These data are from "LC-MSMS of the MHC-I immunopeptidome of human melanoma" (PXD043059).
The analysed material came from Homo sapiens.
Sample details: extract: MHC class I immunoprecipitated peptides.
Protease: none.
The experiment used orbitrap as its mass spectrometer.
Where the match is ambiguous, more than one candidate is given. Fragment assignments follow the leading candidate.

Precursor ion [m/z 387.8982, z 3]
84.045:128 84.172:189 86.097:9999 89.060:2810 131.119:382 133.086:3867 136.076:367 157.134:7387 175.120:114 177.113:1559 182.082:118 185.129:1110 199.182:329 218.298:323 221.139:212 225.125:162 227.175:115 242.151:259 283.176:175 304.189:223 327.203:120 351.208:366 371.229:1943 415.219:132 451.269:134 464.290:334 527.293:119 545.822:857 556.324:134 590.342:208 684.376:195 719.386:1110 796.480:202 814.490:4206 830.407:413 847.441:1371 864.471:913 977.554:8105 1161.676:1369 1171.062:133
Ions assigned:
182.082  y1+ +Y
451.269  y3+ +LR
304.189  y4++ +R
864.471  y6+ +QE
977.554  y7+ +I
545.822  y8++ +I
185.129  b2+ +AI
590.342  y4-NH3+
719.386  y5-NH3+
847.441  y6-NH3+
157.134  a2+
1161.676  p+
199.182  II-CO internal
227.175  II internal
242.151  IQ internal
527.293  IQER internal
84.045  imm E-H2O
86.097  imm L/I
136.076  imm Y
Peptide matches:
1. AIIQERLRY [99%]
Modified residues: none; Theoretical neutral mass: 1160.6666 Da; Intensity explained: 66%; Cleavages seen: 6 of 8; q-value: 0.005; From protein: Cytoplasmic dynein 1 heavy chain 1 (DYNC1H1, Q14204); Protein positions: 4188-4196; Species: Homo sapiens; Measured neutral mass: 1160.673 Da